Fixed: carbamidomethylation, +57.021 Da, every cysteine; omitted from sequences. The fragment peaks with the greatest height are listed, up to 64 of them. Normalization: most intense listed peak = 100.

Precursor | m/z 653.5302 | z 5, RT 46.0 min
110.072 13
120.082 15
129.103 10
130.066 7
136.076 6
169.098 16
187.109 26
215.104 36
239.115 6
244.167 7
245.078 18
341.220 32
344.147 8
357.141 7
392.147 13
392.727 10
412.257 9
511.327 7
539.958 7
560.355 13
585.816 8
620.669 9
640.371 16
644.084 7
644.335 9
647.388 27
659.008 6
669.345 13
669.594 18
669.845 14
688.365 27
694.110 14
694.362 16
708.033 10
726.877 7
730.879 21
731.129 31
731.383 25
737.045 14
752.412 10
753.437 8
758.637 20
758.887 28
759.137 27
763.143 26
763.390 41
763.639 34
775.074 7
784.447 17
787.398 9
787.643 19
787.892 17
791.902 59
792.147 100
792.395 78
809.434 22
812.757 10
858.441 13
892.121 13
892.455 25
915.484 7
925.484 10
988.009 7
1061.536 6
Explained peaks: 560.355 y5+; 647.388 y6+; 784.447 y7+; 392.727 y7++; 915.484 y8+; 688.365 y12++; 752.412 y13++; 809.434 y14++; 539.958 y14+++; 620.669 y16+++; 988.009 y17++; 659.008 y17+++; 708.033 y18+++; 737.045 y19+++; 812.757 y21+++; 858.441 y22+++; 892.121 y23+++; 215.104 b2+; 344.147 b3+; 644.335 y11-NH3++; 187.109 a2+; 392.147 internal-DEF; 110.072 immonium H; 120.082 immonium F; 892.455 y23+++ isotope
Call: VDEFVTHNLSFDEINKAFELMHSGKSIR, 99%
Mods: none
Chemical formula: C145H223N39O45S
Error: +2.0 ppm
Protein: Alcohol dehydrogenase class-3 (ADH5, P11766)
Residues: 342-369
Neutral mass: 3262.615 Da
Residues the ladder does not order: V1-D2, F4-V5, N8-L9, E13-I14, A17-L20, G24-R28

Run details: The analysed material came from Homo sapiens. Proteolysis: trypsin. Spectra were acquired by HCD fragmentation.